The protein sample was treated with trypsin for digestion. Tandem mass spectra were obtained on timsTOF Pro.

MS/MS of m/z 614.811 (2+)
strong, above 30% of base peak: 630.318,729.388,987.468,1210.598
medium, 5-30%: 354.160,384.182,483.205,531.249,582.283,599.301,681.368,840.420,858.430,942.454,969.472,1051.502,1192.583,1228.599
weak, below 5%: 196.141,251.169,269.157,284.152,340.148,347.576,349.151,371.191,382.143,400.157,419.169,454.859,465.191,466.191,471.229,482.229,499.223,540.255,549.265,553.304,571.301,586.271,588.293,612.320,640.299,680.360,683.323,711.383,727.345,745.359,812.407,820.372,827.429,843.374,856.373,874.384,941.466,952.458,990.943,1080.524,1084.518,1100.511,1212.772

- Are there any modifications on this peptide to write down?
  No, there is none to report.

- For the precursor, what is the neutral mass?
  1227.607 Da, calculated as (m/z − 1.00728) × 2.

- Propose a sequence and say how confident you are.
  QLEEVVFDHL, probability 0.99

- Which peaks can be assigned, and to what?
  269.157 -> y2, 384.182 -> y3, 531.249 -> y4, 630.318 -> y5, 729.388 -> y6, 858.430 -> y7, 987.468 -> y8, 371.191 -> b3, 599.301 -> b5, 549.265 -> b9(2+), 612.320 -> y5-H2O, 711.383 -> y6-H2O, 840.420 -> y7-H2O, 969.472 -> y8-H2O, 354.160 -> b3-NH3, 482.229 -> b4-H2O, 483.205 -> b4-NH3, 582.283 -> b5-NH3, 680.360 -> b6-H2O, 827.429 -> b7-H2O, 942.454 -> b8-H2O, 540.255 -> b9-H2O(2+), 571.301 -> a5, 400.157 -> internal FDH, 499.223 -> internal VFDH

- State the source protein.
  mitochondrial processing peptidase (PDIGIT_LOCUS12868, A0A9W4UPE9), residues 176 to 185.

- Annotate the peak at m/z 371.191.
  At m/z 371.191 the ion is b3, which denotes the first 3 residues (QLE), charge 1+.

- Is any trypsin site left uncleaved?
  None were missed.